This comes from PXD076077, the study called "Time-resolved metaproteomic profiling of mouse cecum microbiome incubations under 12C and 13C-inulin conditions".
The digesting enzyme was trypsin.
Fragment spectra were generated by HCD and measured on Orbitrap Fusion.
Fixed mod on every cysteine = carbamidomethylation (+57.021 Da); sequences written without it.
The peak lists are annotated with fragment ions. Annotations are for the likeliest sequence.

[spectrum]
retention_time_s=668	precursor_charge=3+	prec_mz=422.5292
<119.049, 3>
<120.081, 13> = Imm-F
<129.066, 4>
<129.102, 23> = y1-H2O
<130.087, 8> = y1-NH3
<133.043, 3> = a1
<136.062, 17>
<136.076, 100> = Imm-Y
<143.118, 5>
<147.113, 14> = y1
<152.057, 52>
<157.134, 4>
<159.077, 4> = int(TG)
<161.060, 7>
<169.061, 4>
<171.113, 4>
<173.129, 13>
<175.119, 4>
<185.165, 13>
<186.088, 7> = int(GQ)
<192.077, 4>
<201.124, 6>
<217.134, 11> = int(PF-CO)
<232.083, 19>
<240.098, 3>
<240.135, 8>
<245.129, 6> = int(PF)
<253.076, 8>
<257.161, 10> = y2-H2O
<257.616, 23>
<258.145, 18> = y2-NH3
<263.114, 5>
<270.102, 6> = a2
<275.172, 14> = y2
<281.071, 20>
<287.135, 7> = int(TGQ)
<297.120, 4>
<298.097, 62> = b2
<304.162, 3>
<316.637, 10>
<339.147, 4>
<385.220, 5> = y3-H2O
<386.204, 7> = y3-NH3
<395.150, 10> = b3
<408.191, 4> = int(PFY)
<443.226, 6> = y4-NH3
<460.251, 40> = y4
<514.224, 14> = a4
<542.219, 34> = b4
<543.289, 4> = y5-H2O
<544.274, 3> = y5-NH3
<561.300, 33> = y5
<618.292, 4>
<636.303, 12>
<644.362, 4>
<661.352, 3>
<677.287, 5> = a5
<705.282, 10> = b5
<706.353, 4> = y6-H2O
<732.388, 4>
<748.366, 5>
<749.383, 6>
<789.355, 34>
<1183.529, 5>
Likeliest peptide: CHPFYTGQQK 99%
Molecular formula: C56H80N16O16S
Theoretical neutral mass: 1264.5659 Da
Error: -0.1 ppm
Matched intensity: 60%
Backbone bonds with an ion: 7 of 9
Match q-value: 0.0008
Precursor neutral mass: 1264.566 Da